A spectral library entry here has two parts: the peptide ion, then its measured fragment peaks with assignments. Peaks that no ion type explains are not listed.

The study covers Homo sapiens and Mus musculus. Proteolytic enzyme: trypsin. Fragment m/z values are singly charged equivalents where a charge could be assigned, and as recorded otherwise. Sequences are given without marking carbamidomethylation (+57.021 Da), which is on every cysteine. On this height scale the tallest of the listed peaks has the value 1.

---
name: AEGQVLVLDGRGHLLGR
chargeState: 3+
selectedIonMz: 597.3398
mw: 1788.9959
Mz: [1589.909,1305.765,1404.831,329.154,173.091,1093.616,865.505,201.085,110.071,102.054,786.943,186.086,101.071,175.118]
h: [1.00,0.83,0.65,0.26,0.23,0.23,0.21,0.19,0.16,0.09,0.07,0.07,0.06,0.05]
ann: ["y(15)","y(12)","y(13)","internal-DGR","a(2)","y(10)","y(8)","b(2)","H immonium","E immonium","y(15)-17^2+","internal-GQ","Q immonium","y(1)"]
Reliability: 0.99

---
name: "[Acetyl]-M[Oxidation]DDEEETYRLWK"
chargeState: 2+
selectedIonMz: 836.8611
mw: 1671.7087
Mz: [190.052,129.102,147.112,159.090,136.075,333.190,1124.552,102.055,866.475,627.305,602.373,1340.510,1253.610,765.433,549.144]
h: [1.00,0.92,0.56,0.46,0.37,0.30,0.26,0.24,0.20,0.19,0.12,0.12,0.11,0.11,0.10]
ann: ["b(1)","y(1)-18","y(1)","W immonium","Y immonium","y(2)","y(8)","E immonium","y(6)","y(9)^2+","y(4)","b(10)","y(9)","y(5)","b(4)"]
Reliability: 0.99